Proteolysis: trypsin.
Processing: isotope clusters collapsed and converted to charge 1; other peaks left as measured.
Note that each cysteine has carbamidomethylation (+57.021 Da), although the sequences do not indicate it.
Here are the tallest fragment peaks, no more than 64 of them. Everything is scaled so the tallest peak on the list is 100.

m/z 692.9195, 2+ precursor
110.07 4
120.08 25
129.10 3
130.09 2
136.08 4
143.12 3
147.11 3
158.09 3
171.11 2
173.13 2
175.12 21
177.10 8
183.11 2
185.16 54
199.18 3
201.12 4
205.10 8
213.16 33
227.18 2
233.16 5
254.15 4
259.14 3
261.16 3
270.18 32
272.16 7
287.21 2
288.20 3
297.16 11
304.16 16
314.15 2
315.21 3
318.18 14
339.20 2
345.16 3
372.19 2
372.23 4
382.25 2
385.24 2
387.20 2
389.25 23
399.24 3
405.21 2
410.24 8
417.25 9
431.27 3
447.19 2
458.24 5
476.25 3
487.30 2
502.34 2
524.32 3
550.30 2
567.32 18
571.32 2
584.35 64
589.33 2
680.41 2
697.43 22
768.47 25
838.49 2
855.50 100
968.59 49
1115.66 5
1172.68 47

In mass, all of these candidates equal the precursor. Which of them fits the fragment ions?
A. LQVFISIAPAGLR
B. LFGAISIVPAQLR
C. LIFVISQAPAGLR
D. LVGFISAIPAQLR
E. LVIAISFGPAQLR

D, i.e. LVGFISAIPAQLR.

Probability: 99%
Fragment assignments: y1 175.12; y2 288.20; y4 487.30; y5 584.35; y6 697.43; y7 768.47; y8 855.50; y9 968.59; y10 1115.66; y11 1172.68; b2 213.16; b3 270.18; b4 417.25; y1-NH3 158.09; y5-NH3 567.32; y6-NH3 680.41; b4-H2O 399.24; a2 185.16; a4 389.25; int. IS-CO 173.13; int. GF-CO 177.10; int. IS-H2O 183.11; int. IS 201.12; int. GF 205.10; int. FI-CO 233.16; int. ISA-H2O 254.15; int. FI 261.16; int. ISA 272.16; int. PAQ 297.16; int. VGF 304.16; int. GFI 318.18; int. ISAI 385.24; int. GFIS 405.21; int. IPAQ 410.24; Imm-F 120.08